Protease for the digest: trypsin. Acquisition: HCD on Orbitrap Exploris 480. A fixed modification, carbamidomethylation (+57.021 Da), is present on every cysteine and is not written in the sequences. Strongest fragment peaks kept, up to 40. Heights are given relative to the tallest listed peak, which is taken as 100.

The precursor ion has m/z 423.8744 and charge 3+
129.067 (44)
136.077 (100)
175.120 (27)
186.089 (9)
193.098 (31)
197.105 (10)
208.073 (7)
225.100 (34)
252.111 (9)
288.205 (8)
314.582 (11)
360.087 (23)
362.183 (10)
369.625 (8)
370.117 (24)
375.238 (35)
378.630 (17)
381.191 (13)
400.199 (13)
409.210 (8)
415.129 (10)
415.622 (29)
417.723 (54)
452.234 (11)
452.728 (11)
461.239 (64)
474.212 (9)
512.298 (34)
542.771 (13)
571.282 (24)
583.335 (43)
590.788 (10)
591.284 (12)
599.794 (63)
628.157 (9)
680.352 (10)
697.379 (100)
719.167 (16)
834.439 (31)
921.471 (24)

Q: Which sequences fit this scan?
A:
1) AGGYSHNAHSLR	0.99

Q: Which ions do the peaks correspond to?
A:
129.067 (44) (b2)
136.077 (100) (Imm-Y)
175.120 (27) (y1)
186.089 (9) (b3)
193.098 (31) (?)
197.105 (10) (internal-SH-CO)
208.073 (7) (?)
225.100 (34) (internal-SH)
252.111 (9) (internal-HN)
288.205 (8) (y2)
314.582 (11) (?)
360.087 (23) (?)
362.183 (10) (y9 3+)
369.625 (8) (?)
370.117 (24) (?)
375.238 (35) (y3)
378.630 (17) (?)
381.191 (13) (y10 3+)
400.199 (13) (y11 3+)
409.210 (8) (y7-NH3 2+)
415.129 (10) (?)
415.622 (29) (?)
417.723 (54) (y7 2+)
452.234 (11) (y8-H2O 2+)
452.728 (11) (y8-NH3 2+)
461.239 (64) (y8 2+)
474.212 (9) (?)
512.298 (34) (y4)
542.771 (13) (y9 2+)
571.282 (24) (y10 2+)
583.335 (43) (y5)
590.788 (10) (y11-H2O 2+)
591.284 (12) (y11-NH3 2+)
599.794 (63) (y11 2+)
628.157 (9) (?)
680.352 (10) (y6-NH3)
697.379 (100) (y6)
719.167 (16) (?)
834.439 (31) (y7)
921.471 (24) (y8)